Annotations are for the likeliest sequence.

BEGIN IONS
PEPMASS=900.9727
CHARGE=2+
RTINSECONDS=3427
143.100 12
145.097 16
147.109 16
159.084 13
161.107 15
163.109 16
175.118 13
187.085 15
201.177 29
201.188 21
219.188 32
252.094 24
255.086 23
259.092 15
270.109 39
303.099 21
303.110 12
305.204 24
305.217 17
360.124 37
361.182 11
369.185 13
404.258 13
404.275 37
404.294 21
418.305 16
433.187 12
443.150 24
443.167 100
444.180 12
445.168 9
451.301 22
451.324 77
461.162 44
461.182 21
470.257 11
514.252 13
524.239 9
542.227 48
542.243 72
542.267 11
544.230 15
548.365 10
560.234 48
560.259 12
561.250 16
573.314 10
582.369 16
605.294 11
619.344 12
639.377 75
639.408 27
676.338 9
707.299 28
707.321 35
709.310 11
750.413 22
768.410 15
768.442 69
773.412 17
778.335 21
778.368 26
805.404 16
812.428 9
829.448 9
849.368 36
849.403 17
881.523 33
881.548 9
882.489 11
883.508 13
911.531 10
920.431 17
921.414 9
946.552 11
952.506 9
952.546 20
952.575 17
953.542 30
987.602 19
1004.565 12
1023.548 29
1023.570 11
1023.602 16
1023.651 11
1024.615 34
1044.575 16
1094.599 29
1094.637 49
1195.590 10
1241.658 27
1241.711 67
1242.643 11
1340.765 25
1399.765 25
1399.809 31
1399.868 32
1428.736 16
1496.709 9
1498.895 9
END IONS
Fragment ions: 451.324 [y1 +K(itraq8)], 582.369 [y2 +M], 639.377 [y3 +G], 768.410 [y4 +E], 881.523 [y5 +L], 952.546 [y6 +A], 1023.570 [y7 +A], 1094.637 [y8 +A], 1241.711 [y9 +F], 1340.765 [y10 +V], 303.099 [b2 +(ac)-ME], 360.124 [b3 +G], 461.162 [b4 +T], 560.234 [b5 +V], 707.299 [b6 +F], 778.335 [b7 +A], 849.368 [b8 +A], 920.431 [b9 +A], 750.413 [y4-H2O], 443.167 [b4-H2O], 542.227 [b5-H2O]
First choice: (ac)-MEGTVFAAALEGMK(itraq8), almost certain, 99%
Chemical formula: C72[13C]7H129N18[15N]O24S2 | Monoisotopic mass: 1799.9104 Da | Precursor mass error: +11.3 ppm | Matched intensity: 36% | Backbone bonds with an ion: 12 of 13 | Stretches of unproven order: M1-E2

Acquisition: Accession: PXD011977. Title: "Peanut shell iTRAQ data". The origin of the sample is Arachis hypogaea. Recorded for this sample: run type: fraction series; material: shell; extract: high-pH reversed-phase peptide fraction; itraq channels: mixed treatment conditions. The proteins underwent trypsin digestion. Instrument | TripleTOF 5600.